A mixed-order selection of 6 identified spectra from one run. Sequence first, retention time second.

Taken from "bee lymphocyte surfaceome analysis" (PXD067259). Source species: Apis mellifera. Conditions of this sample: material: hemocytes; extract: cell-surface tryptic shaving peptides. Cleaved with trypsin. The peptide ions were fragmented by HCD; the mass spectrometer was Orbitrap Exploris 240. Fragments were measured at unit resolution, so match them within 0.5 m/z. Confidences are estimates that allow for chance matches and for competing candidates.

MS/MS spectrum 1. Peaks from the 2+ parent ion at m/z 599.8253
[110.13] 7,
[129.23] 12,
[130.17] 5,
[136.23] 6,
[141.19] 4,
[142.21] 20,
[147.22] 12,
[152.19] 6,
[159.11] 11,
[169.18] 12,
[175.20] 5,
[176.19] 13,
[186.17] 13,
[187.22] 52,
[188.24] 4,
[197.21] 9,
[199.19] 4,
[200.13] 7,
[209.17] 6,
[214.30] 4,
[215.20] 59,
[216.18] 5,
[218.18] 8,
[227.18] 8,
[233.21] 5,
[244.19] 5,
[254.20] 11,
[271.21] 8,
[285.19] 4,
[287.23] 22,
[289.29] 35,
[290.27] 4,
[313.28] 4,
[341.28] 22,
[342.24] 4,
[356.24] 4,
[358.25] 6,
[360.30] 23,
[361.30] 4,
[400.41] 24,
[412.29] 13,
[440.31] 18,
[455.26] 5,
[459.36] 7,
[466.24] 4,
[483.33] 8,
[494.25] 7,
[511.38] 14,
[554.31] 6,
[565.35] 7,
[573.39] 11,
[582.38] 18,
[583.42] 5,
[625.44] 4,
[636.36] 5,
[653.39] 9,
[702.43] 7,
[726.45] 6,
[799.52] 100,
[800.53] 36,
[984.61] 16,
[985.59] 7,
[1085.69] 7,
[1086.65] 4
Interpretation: ITGQPENVAAAK
ID confidence: very high, 99%
Other contenders: none
Labelled peaks:
[110.13] 7 "n/a",
[129.23] 12 "y1-H2O+",
[130.17] 5 "n/a",
[136.23] 6 "n/a",
[141.19] 4 "n/a",
[142.21] 20 "n/a",
[147.22] 12 "y1+",
[152.19] 6 "n/a",
[159.11] 11 "n/a",
[169.18] 12 "n/a",
[175.20] 5 "n/a",
[176.19] 13 "n/a",
[186.17] 13 "n/a",
[187.22] 52 "a2+",
[188.24] 4 "n/a",
[197.21] 9 "b2-H2O+",
[199.19] 4 "n/a",
[200.13] 7 "n/a",
[209.17] 6 "n/a",
[214.30] 4 "n/a",
[215.20] 59 "b2+",
[216.18] 5 "n/a",
[218.18] 8 "y2+",
[227.18] 8 "n/a",
[233.21] 5 "n/a",
[244.19] 5 "a3+",
[254.20] 11 "b3-H2O+",
[271.21] 8 "y3-H2O+",
[285.19] 4 "n/a",
[287.23] 22 "y6++",
[289.29] 35 "y3+",
[290.27] 4 "n/a",
[313.28] 4 "n/a",
[341.28] 22 "n/a",
[342.24] 4 "n/a",
[356.24] 4 "n/a",
[358.25] 6 "n/a",
[360.30] 23 "y4+",
[361.30] 4 "y4+ M+1",
[400.41] 24 "b4+ or y8++",
[412.29] 13 "n/a",
[440.31] 18 "n/a",
[455.26] 5 "n/a",
[459.36] 7 "y5+",
[466.24] 4 "n/a",
[483.33] 8 "n/a",
[494.25] 7 "n/a",
[511.38] 14 "n/a",
[554.31] 6 "n/a",
[565.35] 7 "n/a",
[573.39] 11 "y6+",
[582.38] 18 "n/a",
[583.42] 5 "n/a",
[625.44] 4 "n/a",
[636.36] 5 "n/a",
[653.39] 9 "n/a",
[702.43] 7 "y7+",
[726.45] 6 "n/a",
[799.52] 100 "y8+",
[800.53] 36 "y8+ M+1",
[984.61] 16 "y10+",
[985.59] 7 "y10+ M+1",
[1085.69] 7 "y11+",
[1086.65] 4 "y11+ M+1"
RT (min): 10.0

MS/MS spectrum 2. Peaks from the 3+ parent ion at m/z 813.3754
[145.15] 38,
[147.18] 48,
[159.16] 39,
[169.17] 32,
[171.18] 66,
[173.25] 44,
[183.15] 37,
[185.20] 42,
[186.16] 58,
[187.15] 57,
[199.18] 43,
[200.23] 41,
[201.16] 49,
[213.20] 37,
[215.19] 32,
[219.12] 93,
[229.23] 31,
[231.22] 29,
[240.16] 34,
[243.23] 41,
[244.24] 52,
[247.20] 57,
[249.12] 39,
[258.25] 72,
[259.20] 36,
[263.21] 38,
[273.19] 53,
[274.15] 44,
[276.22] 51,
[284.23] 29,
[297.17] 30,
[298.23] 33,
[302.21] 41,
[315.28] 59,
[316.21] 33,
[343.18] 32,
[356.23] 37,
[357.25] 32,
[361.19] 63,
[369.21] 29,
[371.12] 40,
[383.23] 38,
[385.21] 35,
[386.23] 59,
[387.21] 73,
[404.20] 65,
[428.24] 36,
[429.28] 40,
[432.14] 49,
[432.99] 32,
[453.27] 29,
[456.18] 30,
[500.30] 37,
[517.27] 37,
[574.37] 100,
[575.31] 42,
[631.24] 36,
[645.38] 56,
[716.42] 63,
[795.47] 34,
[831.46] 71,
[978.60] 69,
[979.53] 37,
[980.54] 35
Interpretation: DMNAQADSLIESGQFDAAGIQEK
ID confidence: very high, 99%
Other contenders: none
Labelled peaks:
[145.15] 38 "n/a",
[147.18] 48 "y1+",
[159.16] 39 "n/a",
[169.17] 32 "n/a",
[171.18] 66 "n/a",
[173.25] 44 "n/a",
[183.15] 37 "n/a",
[185.20] 42 "n/a",
[186.16] 58 "n/a",
[187.15] 57 "n/a",
[199.18] 43 "n/a",
[200.23] 41 "n/a",
[201.16] 49 "n/a",
[213.20] 37 "n/a",
[215.19] 32 "n/a",
[219.12] 93 "a2+",
[229.23] 31 "n/a",
[231.22] 29 "n/a",
[240.16] 34 "n/a",
[243.23] 41 "n/a",
[244.24] 52 "n/a",
[247.20] 57 "b2+",
[249.12] 39 "n/a",
[258.25] 72 "n/a",
[259.20] 36 "n/a",
[263.21] 38 "n/a",
[273.19] 53 "n/a",
[274.15] 44 "n/a",
[276.22] 51 "y2+",
[284.23] 29 "n/a",
[297.17] 30 "n/a",
[298.23] 33 "n/a",
[302.21] 41 "n/a",
[315.28] 59 "n/a",
[316.21] 33 "n/a",
[343.18] 32 "n/a",
[356.23] 37 "n/a",
[357.25] 32 "n/a",
[361.19] 63 "b3+",
[369.21] 29 "n/a",
[371.12] 40 "n/a",
[383.23] 38 "n/a",
[385.21] 35 "n/a",
[386.23] 59 "n/a",
[387.21] 73 "n/a",
[404.20] 65 "y3+",
[428.24] 36 "n/a",
[429.28] 40 "n/a",
[432.14] 49 "b4+",
[432.99] 32 "n/a",
[453.27] 29 "n/a",
[456.18] 30 "n/a",
[500.30] 37 "n/a",
[517.27] 37 "y4+",
[574.37] 100 "y5+",
[575.31] 42 "y5+ M+1",
[631.24] 36 "b6+",
[645.38] 56 "y6+",
[716.42] 63 "y7+",
[795.47] 34 "n/a",
[831.46] 71 "y8+",
[978.60] 69 "y9+",
[979.53] 37 "y9+ M+1",
[980.54] 35 "n/a"
RT (min): 40.8

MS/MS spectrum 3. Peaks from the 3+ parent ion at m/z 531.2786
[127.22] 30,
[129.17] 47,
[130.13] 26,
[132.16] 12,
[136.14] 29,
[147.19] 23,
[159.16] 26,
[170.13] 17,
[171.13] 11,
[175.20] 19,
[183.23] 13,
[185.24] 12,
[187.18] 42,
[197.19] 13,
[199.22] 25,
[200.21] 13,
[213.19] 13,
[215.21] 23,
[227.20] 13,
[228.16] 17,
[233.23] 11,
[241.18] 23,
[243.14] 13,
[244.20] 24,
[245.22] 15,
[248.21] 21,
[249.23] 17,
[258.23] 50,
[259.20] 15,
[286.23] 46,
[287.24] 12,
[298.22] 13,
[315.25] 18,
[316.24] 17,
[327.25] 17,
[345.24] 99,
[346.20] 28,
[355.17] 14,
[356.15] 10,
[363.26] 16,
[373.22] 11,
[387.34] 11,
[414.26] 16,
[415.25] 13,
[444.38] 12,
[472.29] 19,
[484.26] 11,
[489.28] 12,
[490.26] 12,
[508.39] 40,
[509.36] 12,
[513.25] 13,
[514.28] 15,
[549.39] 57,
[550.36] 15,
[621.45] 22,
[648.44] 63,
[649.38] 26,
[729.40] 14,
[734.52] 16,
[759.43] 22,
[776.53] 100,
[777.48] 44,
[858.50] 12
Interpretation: KDEVQEEIIYPTK
ID confidence: very high, 99%
Other contenders: none
Labelled peaks:
[127.22] 30 "n/a",
[129.17] 47 "y1-H2O+",
[130.13] 26 "n/a",
[132.16] 12 "n/a",
[136.14] 29 "imm(Y)",
[147.19] 23 "y1+",
[159.16] 26 "n/a",
[170.13] 17 "n/a",
[171.13] 11 "n/a",
[175.20] 19 "n/a",
[183.23] 13 "n/a",
[185.24] 12 "n/a",
[187.18] 42 "b3++",
[197.19] 13 "n/a",
[199.22] 25 "n/a",
[200.21] 13 "n/a",
[213.19] 13 "n/a",
[215.21] 23 "n/a",
[227.20] 13 "b2-NH3+",
[228.16] 17 "n/a",
[233.23] 11 "n/a",
[241.18] 23 "n/a",
[243.14] 13 "n/a",
[244.20] 24 "b2+",
[245.22] 15 "n/a",
[248.21] 21 "y2+",
[249.23] 17 "n/a",
[258.23] 50 "n/a",
[259.20] 15 "n/a",
[286.23] 46 "n/a",
[287.24] 12 "n/a",
[298.22] 13 "n/a",
[315.25] 18 "n/a",
[316.24] 17 "n/a",
[327.25] 17 "y3-H2O+",
[345.24] 99 "y3+",
[346.20] 28 "n/a",
[355.17] 14 "b3-H2O+",
[356.15] 10 "n/a",
[363.26] 16 "n/a",
[373.22] 11 "b3+",
[387.34] 11 "n/a",
[414.26] 16 "n/a",
[415.25] 13 "n/a",
[444.38] 12 "n/a",
[472.29] 19 "b4+",
[484.26] 11 "n/a",
[489.28] 12 "n/a",
[490.26] 12 "n/a",
[508.39] 40 "y4+",
[509.36] 12 "y4+ M+1",
[513.25] 13 "n/a",
[514.28] 15 "n/a",
[549.39] 57 "n/a",
[550.36] 15 "n/a",
[621.45] 22 "y5+",
[648.44] 63 "n/a",
[649.38] 26 "n/a",
[729.40] 14 "b6+",
[734.52] 16 "y6+",
[759.43] 22 "n/a",
[776.53] 100 "n/a",
[777.48] 44 "n/a",
[858.50] 12 "b7+"
RT (min): 20.2

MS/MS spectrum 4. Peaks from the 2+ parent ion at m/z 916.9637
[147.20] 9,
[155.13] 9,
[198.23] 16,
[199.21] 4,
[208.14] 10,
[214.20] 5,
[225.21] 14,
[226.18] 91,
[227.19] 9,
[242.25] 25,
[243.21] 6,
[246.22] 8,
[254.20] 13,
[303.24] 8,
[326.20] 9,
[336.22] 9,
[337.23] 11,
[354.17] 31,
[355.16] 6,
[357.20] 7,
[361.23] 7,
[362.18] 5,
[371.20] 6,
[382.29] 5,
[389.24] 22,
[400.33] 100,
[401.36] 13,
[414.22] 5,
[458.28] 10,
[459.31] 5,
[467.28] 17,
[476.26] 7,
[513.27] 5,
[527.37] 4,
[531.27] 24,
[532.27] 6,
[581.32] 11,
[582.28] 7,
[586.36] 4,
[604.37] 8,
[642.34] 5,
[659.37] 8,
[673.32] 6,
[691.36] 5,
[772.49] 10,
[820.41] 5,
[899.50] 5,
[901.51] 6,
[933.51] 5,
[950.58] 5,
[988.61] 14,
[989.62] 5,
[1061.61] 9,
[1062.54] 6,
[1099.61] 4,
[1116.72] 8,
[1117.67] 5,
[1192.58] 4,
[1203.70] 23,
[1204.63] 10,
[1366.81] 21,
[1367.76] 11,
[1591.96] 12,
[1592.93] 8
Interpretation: LQPQYSQSELQMPGVK
ID confidence: very high, 99%
Other contenders: none
Labelled peaks:
[147.20] 9 "y1+",
[155.13] 9 "n/a",
[198.23] 16 "n/a",
[199.21] 4 "n/a",
[208.14] 10 "n/a",
[214.20] 5 "a2+",
[225.21] 14 "b2-NH3+",
[226.18] 91 "n/a",
[227.19] 9 "n/a",
[242.25] 25 "b2+",
[243.21] 6 "n/a",
[246.22] 8 "y2+",
[254.20] 13 "n/a",
[303.24] 8 "y3+",
[326.20] 9 "n/a",
[336.22] 9 "n/a",
[337.23] 11 "n/a",
[354.17] 31 "n/a",
[355.16] 6 "n/a",
[357.20] 7 "n/a",
[361.23] 7 "n/a",
[362.18] 5 "n/a",
[371.20] 6 "n/a",
[382.29] 5 "y4-H2O+",
[389.24] 22 "n/a",
[400.33] 100 "y4+",
[401.36] 13 "y4+ M+1",
[414.22] 5 "n/a",
[458.28] 10 "n/a",
[459.31] 5 "n/a",
[467.28] 17 "b4+",
[476.26] 7 "n/a",
[513.27] 5 "n/a",
[527.37] 4 "n/a",
[531.27] 24 "y5+",
[532.27] 6 "y5+ M+1",
[581.32] 11 "n/a",
[582.28] 7 "n/a",
[586.36] 4 "n/a",
[604.37] 8 "n/a",
[642.34] 5 "y6-NH3+",
[659.37] 8 "y6+",
[673.32] 6 "n/a",
[691.36] 5 "n/a",
[772.49] 10 "y7+",
[820.41] 5 "n/a",
[899.50] 5 "n/a",
[901.51] 6 "y8+",
[933.51] 5 "n/a",
[950.58] 5 "n/a",
[988.61] 14 "y9+",
[989.62] 5 "y9+ M+1",
[1061.61] 9 "b9+",
[1062.54] 6 "b9+ M+1",
[1099.61] 4 "y10-NH3+",
[1116.72] 8 "y10+",
[1117.67] 5 "y10+ M+1",
[1192.58] 4 "n/a",
[1203.70] 23 "y11+",
[1204.63] 10 "y11+ M+1",
[1366.81] 21 "y12+",
[1367.76] 11 "y12+ M+1",
[1591.96] 12 "y14+",
[1592.93] 8 "y14+ M+1"
RT (min): 30.1

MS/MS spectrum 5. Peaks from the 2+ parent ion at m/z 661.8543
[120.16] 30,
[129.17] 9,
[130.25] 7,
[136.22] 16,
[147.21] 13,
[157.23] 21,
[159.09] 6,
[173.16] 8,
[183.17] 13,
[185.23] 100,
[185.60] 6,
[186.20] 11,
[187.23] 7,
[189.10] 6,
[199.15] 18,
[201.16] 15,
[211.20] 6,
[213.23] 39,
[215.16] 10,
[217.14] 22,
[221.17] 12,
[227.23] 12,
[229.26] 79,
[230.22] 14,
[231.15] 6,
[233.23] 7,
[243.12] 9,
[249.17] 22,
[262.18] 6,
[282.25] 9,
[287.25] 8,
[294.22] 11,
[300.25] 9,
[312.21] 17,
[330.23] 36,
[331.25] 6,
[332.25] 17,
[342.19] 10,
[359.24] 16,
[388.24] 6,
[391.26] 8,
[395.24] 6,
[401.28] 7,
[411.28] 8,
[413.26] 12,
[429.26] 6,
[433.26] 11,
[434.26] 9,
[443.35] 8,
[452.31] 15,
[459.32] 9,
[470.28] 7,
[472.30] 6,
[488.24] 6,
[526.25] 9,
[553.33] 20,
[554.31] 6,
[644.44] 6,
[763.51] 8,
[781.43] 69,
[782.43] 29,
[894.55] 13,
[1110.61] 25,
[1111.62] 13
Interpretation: VLSELPMTGTFK
ID confidence: very high, 99%
Other contenders: none
Labelled peaks:
[120.16] 30 "imm(F)",
[129.17] 9 "y1-H2O+",
[130.25] 7 "n/a",
[136.22] 16 "n/a",
[147.21] 13 "y1+",
[157.23] 21 "n/a",
[159.09] 6 "n/a",
[173.16] 8 "n/a",
[183.17] 13 "n/a",
[185.23] 100 "a2+",
[185.60] 6 "n/a",
[186.20] 11 "n/a",
[187.23] 7 "n/a",
[189.10] 6 "n/a",
[199.15] 18 "n/a",
[201.16] 15 "n/a",
[211.20] 6 "n/a",
[213.23] 39 "b2+",
[215.16] 10 "n/a",
[217.14] 22 "n/a",
[221.17] 12 "n/a",
[227.23] 12 "n/a",
[229.26] 79 "n/a",
[230.22] 14 "n/a",
[231.15] 6 "n/a",
[233.23] 7 "n/a",
[243.12] 9 "n/a",
[249.17] 22 "n/a",
[262.18] 6 "n/a",
[282.25] 9 "b3-H2O+",
[287.25] 8 "n/a",
[294.22] 11 "y2+",
[300.25] 9 "b3+",
[312.21] 17 "n/a",
[330.23] 36 "n/a",
[331.25] 6 "n/a",
[332.25] 17 "n/a",
[342.19] 10 "n/a",
[359.24] 16 "n/a",
[388.24] 6 "n/a",
[391.26] 8 "y7++",
[395.24] 6 "y3+",
[401.28] 7 "a4+",
[411.28] 8 "b4-H2O+",
[413.26] 12 "n/a",
[429.26] 6 "b4+",
[433.26] 11 "n/a",
[434.26] 9 "n/a",
[443.35] 8 "n/a",
[452.31] 15 "y4+",
[459.32] 9 "n/a",
[470.28] 7 "n/a",
[472.30] 6 "n/a",
[488.24] 6 "n/a",
[526.25] 9 "n/a",
[553.33] 20 "y5+",
[554.31] 6 "y5+ M+1",
[644.44] 6 "n/a",
[763.51] 8 "y7-H2O+",
[781.43] 69 "y7+",
[782.43] 29 "y7+ M+1",
[894.55] 13 "y8+",
[1110.61] 25 "y10+",
[1111.62] 13 "y10+ M+1"
RT (min): 35.2

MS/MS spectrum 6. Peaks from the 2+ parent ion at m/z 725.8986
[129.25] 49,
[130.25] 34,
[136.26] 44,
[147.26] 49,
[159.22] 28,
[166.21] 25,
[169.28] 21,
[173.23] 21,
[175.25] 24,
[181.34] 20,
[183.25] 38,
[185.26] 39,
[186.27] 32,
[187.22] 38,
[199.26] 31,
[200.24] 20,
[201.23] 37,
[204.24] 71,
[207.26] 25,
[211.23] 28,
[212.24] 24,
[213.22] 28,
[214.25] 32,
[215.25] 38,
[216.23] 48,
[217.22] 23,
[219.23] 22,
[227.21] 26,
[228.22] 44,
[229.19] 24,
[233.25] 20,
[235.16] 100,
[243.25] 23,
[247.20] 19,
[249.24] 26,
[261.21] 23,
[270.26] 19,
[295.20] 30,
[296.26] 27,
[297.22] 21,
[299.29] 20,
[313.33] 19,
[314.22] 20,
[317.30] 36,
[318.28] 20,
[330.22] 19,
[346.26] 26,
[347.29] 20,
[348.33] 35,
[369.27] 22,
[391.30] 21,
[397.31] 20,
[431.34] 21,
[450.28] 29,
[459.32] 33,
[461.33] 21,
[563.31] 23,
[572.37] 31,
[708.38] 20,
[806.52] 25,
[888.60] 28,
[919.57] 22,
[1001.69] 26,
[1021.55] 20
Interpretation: SQPHIITDELIGK
ID confidence: very high, 99%
Other contenders: none
Labelled peaks:
[129.25] 49 "y1-H2O+",
[130.25] 34 "n/a",
[136.26] 44 "n/a",
[147.26] 49 "y1+",
[159.22] 28 "n/a",
[166.21] 25 "n/a",
[169.28] 21 "n/a",
[173.23] 21 "n/a",
[175.25] 24 "n/a",
[181.34] 20 "n/a",
[183.25] 38 "n/a",
[185.26] 39 "n/a",
[186.27] 32 "n/a",
[187.22] 38 "y2-NH3+",
[199.26] 31 "b2-NH3+",
[200.24] 20 "n/a",
[201.23] 37 "n/a",
[204.24] 71 "y2+",
[207.26] 25 "n/a",
[211.23] 28 "n/a",
[212.24] 24 "n/a",
[213.22] 28 "n/a",
[214.25] 32 "n/a",
[215.25] 38 "n/a",
[216.23] 48 "b2+",
[217.22] 23 "n/a",
[219.23] 22 "n/a",
[227.21] 26 "n/a",
[228.22] 44 "n/a",
[229.19] 24 "n/a",
[233.25] 20 "n/a",
[235.16] 100 "n/a",
[243.25] 23 "n/a",
[247.20] 19 "n/a",
[249.24] 26 "n/a",
[261.21] 23 "n/a",
[270.26] 19 "n/a",
[295.20] 30 "b3-H2O+",
[296.26] 27 "n/a",
[297.22] 21 "n/a",
[299.29] 20 "y3-H2O+",
[313.33] 19 "b3+",
[314.22] 20 "n/a",
[317.30] 36 "y3+",
[318.28] 20 "n/a",
[330.22] 19 "n/a",
[346.26] 26 "n/a",
[347.29] 20 "n/a",
[348.33] 35 "n/a",
[369.27] 22 "n/a",
[391.30] 21 "n/a",
[397.31] 20 "n/a",
[431.34] 21 "n/a",
[450.28] 29 "b4+",
[459.32] 33 "n/a",
[461.33] 21 "n/a",
[563.31] 23 "b5+",
[572.37] 31 "n/a",
[708.38] 20 "n/a",
[806.52] 25 "n/a",
[888.60] 28 "y8+",
[919.57] 22 "n/a",
[1001.69] 26 "y9+",
[1021.55] 20 "b9+"
RT (min): 27.9